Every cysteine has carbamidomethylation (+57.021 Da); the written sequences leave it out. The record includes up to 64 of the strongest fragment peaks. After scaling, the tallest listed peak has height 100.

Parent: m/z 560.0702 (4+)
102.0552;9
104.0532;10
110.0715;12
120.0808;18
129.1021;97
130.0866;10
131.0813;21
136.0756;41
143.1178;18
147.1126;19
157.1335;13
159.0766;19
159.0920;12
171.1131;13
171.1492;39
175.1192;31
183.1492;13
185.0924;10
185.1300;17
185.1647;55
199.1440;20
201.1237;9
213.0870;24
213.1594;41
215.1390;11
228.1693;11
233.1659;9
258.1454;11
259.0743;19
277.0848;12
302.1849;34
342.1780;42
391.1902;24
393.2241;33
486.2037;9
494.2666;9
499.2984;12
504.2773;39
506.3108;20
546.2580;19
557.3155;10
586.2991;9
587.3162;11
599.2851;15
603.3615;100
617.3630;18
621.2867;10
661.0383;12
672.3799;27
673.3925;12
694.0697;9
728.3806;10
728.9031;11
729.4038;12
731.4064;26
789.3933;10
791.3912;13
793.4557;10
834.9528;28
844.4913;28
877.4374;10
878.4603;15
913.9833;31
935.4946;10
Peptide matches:
- LVVVASPDLPRPTGGHAAPGVAR [90%]
Modified residues: none | Chemical formula: C99H165N31O28 | Monoisotopic mass: 2236.2440 Da | Error: +3.4 ppm | Cleavages seen: 9 of 22 | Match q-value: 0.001 | Order not fixed by the main ion series: L1-V2, P7-D8, P10-T13, G14-A18, P19-A22
Explained peaks: 110.0715 is immonium H, 175.1192 is y1, 185.1647 is a2, 213.1594 is b2, 258.1454 is int. VAS, 499.2984 is y5, 672.3799 is y14^2, 673.3925 is b13^2, 728.9031 is y15^2, 729.4038 is y15^2+i, 834.9528 is y17^2, 878.4603 is y18^2, 913.9833 is y19^2

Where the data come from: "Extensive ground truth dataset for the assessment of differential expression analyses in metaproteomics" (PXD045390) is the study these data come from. Protein cleavage by trypsin. Fragmentation by HCD; spectra measured on Orbitrap Exploris 480.